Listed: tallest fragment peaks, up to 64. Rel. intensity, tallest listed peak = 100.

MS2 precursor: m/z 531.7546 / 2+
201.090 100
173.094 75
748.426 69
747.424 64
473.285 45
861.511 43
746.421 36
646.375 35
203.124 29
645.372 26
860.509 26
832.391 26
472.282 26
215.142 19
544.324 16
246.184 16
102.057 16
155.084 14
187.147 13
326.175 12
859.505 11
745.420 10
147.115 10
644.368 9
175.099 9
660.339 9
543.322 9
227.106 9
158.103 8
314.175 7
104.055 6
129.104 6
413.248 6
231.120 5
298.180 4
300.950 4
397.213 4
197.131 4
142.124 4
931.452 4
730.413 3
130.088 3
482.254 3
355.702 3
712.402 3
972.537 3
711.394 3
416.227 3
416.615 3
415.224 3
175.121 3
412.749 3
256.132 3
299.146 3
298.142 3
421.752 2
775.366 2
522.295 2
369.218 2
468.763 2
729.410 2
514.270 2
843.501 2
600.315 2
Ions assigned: 175.121 [y1] | 660.339 [y6] | 775.366 [y7] | 832.391 [y8] | 931.452 [y9] | 231.120 [b2] | 203.124 [a2] | 102.057 [imm(E)] | 104.055 [imm(M)]
Putative IDs: {"MVGDGIDEAR": 0.90}
Modifications: none | Formula: C42H71N13O17S | Mass error: +12.7 ppm | Backbone bonds with an ion: 5 of 9 | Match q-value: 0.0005 | Source protein: Quinone-dependent D-lactate dehydrogenase (dld, A0A9Q3SYC7) | Location: 387-396 | Species: Leuconostoc gasicomitatum | Order not shown by the fragments: G5-A9

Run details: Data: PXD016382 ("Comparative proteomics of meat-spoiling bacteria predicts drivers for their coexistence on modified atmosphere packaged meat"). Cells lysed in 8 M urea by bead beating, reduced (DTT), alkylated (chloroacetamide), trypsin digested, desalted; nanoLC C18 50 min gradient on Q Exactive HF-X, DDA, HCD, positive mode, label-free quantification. Sample details: material: bacterial cells; medium: meat simulation medium; time: exponential growth phase. Proteolysis was carried out with trypsin. Peptides were fragmented with HCD and the spectra were recorded on Q Exactive HF-X.